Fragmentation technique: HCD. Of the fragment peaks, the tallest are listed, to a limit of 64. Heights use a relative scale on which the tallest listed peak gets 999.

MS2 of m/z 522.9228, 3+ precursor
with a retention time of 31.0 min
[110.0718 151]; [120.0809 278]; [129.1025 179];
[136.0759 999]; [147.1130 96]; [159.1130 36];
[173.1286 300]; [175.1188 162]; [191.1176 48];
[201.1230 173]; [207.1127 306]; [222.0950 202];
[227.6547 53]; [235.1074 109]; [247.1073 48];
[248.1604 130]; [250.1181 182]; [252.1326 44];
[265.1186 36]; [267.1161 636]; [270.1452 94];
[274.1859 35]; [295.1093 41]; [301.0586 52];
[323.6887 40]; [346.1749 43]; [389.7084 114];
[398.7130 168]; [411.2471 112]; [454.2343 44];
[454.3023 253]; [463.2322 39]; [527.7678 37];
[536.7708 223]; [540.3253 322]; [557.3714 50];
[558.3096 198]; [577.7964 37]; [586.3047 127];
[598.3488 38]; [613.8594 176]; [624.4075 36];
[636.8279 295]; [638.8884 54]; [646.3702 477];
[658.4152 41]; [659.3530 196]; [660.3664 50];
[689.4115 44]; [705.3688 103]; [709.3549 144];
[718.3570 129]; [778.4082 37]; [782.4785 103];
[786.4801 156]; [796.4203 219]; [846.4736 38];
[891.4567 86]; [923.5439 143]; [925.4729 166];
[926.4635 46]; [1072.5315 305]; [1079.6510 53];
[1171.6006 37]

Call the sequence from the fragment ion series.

The precursor at m/z 522.9228 with charge 3+ has a neutral mass of 1565.747 Da.

y ladder as read from the C-terminus, with water plus a proton (19.018) as the base:
y1 175.1188: +156.1010 = R
y2 274.1859: +99.0671 = V
y3 411.2471: +137.0612 = H
y4 558.3096: +147.0625 = F
y5 659.3530: +101.0434 = T
y6 796.4203: +137.0673 = H
y7 925.4729: +129.0526 = E
y8 1072.5315: +147.0586 = F
y9 1171.6006: +99.0691 = V
Spacing between the final y ion and MH+: 395.15 = a gap, left open

These singly charged ions give only part of the sequence: <395.15>VFEHTFHVR.

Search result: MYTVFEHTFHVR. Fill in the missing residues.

395.15 = MYT (calculated 395.151)
The peptide's calculated mass is 1565.745 Da.

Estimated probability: 0.99
Annotated peaks: Y immonium 136.08, a2 267.12, y8 1072.53, int. TV-CO 173.13, y10 2+ 636.83, F immonium 120.08, y8 2+ 536.77, y6 796.42, y4 558.31, y5 659.35, int. TV 201.12, y6 2+ 398.71, y7 925.47, y1 175.12, H immonium 110.07, y11-H2O 2+ 709.35, y11 2+ 718.36, y9 2+ 586.30, y6-H2O 2+ 389.71, y3 411.25, int. YT-H2O 247.11, y7-H2O 2+ 454.23, b2 295.11, y7 2+ 463.23, y6-H2O 778.41, y8-H2O 2+ 527.77, y9 1171.60, y9-NH3 2+ 577.80, int. YT 265.12, y2 274.19